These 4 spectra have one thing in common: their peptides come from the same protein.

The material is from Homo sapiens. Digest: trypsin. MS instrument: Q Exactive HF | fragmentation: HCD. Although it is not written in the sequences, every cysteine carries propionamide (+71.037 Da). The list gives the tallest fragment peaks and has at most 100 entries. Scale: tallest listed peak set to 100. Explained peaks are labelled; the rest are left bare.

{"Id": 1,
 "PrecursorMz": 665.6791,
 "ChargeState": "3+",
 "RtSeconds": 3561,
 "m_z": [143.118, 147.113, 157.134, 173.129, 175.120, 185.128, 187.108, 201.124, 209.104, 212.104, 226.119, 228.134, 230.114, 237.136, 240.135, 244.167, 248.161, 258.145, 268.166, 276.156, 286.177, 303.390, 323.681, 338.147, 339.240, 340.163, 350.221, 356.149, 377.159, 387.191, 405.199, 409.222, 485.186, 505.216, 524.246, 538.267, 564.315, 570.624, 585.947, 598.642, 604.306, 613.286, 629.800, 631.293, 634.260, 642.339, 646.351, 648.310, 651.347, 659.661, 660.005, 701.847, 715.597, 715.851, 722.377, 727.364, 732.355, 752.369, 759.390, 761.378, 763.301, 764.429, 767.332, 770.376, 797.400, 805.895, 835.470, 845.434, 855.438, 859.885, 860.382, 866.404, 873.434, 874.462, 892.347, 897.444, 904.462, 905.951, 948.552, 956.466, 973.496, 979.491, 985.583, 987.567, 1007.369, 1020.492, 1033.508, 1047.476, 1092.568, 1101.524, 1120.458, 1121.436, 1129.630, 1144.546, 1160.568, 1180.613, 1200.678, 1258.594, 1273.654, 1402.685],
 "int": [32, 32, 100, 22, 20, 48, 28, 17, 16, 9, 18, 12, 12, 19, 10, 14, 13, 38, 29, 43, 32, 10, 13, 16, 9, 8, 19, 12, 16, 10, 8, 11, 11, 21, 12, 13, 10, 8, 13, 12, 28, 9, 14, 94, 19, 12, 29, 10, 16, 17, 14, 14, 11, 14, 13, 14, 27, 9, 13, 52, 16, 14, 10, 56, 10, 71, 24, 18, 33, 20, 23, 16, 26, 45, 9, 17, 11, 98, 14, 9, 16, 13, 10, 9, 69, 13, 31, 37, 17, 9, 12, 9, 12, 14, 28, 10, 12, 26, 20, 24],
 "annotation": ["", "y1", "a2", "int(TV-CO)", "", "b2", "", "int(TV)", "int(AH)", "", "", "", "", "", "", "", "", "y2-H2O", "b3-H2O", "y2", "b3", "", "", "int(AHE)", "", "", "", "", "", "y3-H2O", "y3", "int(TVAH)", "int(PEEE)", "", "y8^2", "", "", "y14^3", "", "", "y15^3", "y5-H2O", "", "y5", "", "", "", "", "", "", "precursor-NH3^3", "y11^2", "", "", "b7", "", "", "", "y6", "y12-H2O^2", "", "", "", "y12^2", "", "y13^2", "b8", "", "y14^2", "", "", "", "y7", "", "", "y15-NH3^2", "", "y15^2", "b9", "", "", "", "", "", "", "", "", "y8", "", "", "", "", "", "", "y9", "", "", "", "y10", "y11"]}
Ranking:
- ALTVAHELLCNKPEEEK [0.99]

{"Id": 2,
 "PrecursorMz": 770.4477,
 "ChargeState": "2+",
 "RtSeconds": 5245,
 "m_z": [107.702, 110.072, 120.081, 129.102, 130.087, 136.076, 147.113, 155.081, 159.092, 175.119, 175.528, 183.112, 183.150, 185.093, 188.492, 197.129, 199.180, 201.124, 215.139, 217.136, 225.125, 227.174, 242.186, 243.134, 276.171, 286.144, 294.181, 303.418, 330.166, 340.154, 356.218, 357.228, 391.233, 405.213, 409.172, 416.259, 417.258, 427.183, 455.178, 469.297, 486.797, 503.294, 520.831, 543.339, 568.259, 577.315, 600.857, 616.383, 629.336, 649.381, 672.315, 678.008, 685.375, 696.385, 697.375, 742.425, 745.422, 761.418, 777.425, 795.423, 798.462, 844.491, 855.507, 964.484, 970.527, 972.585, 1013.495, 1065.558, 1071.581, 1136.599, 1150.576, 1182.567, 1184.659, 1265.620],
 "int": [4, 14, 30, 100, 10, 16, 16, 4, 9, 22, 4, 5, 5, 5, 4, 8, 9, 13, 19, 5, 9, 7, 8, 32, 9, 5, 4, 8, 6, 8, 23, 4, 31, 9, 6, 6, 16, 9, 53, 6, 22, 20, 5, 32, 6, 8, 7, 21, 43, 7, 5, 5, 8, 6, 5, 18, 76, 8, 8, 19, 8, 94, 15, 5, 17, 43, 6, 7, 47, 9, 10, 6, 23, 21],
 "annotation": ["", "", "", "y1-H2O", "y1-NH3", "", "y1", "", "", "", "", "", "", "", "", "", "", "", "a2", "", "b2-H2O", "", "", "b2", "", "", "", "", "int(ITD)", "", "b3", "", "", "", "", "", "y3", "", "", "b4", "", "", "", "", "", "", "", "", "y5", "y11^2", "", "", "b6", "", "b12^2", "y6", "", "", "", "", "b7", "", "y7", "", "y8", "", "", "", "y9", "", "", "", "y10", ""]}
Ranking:
- ELLITDLLPDNRK [0.99]

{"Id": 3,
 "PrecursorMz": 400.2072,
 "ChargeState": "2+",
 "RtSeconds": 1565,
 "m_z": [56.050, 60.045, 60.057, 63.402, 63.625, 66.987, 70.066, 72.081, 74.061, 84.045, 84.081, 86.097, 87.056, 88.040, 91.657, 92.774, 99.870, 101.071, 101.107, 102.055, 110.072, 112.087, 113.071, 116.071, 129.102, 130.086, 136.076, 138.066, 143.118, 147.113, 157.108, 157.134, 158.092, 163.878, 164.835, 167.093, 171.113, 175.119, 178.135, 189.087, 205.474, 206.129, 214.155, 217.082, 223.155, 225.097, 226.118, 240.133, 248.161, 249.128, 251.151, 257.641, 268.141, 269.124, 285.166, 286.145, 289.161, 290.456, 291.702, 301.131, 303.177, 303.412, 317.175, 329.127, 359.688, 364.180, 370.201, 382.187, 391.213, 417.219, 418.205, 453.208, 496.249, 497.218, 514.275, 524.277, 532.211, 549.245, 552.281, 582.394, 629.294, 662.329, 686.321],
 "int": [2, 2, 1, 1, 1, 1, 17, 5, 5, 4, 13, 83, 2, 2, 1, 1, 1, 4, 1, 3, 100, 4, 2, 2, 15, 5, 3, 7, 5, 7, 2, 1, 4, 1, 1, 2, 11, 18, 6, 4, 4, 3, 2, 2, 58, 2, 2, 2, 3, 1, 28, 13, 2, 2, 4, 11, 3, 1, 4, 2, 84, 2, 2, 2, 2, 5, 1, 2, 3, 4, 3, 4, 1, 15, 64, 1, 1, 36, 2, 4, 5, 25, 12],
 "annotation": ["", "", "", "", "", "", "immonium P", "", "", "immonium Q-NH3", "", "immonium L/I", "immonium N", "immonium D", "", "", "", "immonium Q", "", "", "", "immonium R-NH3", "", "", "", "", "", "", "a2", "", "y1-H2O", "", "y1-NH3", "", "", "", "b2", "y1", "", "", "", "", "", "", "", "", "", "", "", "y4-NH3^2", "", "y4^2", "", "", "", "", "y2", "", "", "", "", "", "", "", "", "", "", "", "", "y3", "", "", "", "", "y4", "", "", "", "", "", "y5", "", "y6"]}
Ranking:
- LGDPQNR [0.99]

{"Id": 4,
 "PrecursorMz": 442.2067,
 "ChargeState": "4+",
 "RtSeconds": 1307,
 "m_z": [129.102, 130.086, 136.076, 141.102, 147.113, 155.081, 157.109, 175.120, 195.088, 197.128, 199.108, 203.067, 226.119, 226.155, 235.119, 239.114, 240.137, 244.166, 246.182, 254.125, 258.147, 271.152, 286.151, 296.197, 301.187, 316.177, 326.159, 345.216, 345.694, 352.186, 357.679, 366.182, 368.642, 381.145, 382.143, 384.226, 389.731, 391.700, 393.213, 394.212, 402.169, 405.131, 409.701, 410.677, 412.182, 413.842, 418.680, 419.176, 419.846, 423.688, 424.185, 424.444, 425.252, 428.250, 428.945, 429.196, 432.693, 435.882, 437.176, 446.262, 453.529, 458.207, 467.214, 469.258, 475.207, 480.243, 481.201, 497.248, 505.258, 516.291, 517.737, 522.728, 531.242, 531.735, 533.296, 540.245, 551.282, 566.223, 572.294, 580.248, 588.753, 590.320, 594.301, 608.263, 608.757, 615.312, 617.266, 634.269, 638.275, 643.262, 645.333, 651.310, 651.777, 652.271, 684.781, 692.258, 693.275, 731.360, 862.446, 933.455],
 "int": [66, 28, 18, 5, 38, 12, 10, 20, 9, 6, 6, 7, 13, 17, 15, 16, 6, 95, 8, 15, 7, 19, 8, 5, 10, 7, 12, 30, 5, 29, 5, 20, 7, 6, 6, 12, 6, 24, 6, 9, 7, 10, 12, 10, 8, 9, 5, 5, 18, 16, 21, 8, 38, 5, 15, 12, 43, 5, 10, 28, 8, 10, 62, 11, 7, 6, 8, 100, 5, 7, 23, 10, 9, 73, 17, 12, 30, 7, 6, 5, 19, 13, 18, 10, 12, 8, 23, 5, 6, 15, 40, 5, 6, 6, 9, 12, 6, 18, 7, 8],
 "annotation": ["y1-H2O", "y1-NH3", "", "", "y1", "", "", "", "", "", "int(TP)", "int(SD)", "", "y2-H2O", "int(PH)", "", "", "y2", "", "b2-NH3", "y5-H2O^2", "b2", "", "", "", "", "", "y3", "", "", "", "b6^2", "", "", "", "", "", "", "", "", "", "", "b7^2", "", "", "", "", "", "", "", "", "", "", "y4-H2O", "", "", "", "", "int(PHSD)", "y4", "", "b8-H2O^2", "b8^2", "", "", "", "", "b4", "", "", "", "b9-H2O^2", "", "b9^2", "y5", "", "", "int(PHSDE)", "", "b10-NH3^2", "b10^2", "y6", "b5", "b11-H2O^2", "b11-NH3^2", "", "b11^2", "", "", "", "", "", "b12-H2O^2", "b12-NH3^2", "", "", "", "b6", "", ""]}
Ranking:
- NRPEPHSDENGSTTPK [0.99]

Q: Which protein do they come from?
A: CCAAT/enhancer-binding protein zeta (CEBPZ, Q03701).

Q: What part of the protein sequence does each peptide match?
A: NRPEPHSDENGSTTPK (143-158), ELLITDLLPDNRK (291-303), ALTVAHELLCNKPEEEK (365-381), LGDPQNR (391-397).

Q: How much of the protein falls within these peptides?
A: Coverage: 53 of 1054 residues, 5%.